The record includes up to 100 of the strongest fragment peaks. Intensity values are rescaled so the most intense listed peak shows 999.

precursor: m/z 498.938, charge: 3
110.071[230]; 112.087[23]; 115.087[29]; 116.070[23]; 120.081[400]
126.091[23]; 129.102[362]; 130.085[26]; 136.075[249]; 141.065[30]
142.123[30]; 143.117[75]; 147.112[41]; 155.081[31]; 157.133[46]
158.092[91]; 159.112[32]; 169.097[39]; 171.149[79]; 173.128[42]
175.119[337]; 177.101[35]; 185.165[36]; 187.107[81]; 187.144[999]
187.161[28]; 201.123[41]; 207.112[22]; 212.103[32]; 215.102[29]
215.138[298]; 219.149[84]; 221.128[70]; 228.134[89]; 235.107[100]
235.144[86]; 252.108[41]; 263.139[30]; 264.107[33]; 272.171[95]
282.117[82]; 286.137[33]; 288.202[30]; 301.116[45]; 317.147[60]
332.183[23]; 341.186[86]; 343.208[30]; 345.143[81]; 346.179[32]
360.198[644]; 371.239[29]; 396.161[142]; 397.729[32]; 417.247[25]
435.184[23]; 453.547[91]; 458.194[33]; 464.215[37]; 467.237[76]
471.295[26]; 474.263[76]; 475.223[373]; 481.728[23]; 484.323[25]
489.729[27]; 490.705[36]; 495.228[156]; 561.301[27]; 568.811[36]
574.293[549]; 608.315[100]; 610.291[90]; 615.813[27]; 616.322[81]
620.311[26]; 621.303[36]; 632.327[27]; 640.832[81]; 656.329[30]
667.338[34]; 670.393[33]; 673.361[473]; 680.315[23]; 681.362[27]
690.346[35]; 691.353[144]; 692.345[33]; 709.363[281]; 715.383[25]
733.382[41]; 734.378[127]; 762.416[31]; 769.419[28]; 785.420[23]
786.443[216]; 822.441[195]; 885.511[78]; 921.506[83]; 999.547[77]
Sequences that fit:
1) TLSGHNVLVVDGQR | secure
Elemental formula: C63H107N21O21 | Intensity explained: 60% | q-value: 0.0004 | Precursor neutral mass: 1493.792 Da | Stretches of unproven order: T1-L2, S3-G4, G12-Q13
Peak labels:
imm(H) 110.071
imm(R-NH3) 112.087
y1-NH3 158.092
internal LS-CO 173.128
y1 175.119
internal VD-CO 187.107
a2 187.144
internal LS 201.123
internal VD 215.102
b2 215.138
internal HN 252.108
internal SGH-H2O 264.107
internal SGH 282.117
b7-H2O 2+ 346.179
y3 360.198
internal SGHN 396.161
y4-NH3 458.194
y4 475.223
y10 2+ 568.811
y5 574.293
b6 610.291
y12-NH3 2+ 632.327
y12 2+ 640.832
y6-NH3 656.329
y6 673.361
a7 681.362
b7-H2O 691.353
b7 709.363
y7-NH3 769.419
y7 786.443
b8 822.441
y8 885.511
b9 921.506
y9 999.547

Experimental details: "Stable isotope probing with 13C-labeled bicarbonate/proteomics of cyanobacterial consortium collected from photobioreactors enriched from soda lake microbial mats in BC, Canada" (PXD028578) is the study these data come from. Sampled organism(s): Phormidium sp. OSCR. Experimental condition: material: cell pellet; treatment: 13C-bicarbonate (2% 13C); setting: stirred photobioreactor, 16:8 h light:dark. The protease used was trypsin. Instrument: Q Exactive; fragmentation: HCD.